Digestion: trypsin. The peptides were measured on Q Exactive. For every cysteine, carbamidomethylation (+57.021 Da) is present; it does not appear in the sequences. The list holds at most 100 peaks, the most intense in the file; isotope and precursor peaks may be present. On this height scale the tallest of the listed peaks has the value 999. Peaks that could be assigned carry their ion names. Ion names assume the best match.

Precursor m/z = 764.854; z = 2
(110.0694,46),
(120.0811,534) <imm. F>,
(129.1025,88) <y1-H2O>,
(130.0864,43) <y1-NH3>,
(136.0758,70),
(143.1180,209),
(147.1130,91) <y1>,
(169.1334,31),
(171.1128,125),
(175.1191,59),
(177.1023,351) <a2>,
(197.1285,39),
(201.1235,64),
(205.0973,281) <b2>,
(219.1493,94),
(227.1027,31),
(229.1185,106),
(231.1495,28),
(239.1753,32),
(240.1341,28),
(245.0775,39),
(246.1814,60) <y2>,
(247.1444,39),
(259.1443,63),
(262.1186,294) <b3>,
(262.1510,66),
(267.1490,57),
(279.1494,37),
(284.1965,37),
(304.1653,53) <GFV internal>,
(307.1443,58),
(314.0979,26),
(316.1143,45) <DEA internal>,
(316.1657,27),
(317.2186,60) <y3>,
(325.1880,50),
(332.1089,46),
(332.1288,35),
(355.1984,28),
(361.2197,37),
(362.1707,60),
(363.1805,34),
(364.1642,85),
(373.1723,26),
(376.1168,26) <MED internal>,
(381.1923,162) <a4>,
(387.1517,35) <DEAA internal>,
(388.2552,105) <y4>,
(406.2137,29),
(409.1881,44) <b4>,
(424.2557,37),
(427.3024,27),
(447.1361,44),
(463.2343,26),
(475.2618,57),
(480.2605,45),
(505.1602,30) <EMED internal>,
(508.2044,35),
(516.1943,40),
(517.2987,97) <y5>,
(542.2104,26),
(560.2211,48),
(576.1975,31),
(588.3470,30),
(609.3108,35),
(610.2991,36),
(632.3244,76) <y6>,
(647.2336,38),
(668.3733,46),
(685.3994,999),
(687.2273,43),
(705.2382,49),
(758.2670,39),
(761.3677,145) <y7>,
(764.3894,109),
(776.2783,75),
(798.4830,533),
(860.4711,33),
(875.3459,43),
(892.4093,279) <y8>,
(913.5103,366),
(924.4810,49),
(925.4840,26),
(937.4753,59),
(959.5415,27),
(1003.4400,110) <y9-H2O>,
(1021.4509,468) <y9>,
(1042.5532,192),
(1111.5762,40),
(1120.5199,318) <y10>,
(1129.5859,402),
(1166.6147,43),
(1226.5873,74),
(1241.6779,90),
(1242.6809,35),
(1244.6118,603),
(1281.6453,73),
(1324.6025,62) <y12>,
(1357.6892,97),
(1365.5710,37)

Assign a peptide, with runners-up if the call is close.
* GFGFVEMEDEAAVK 99%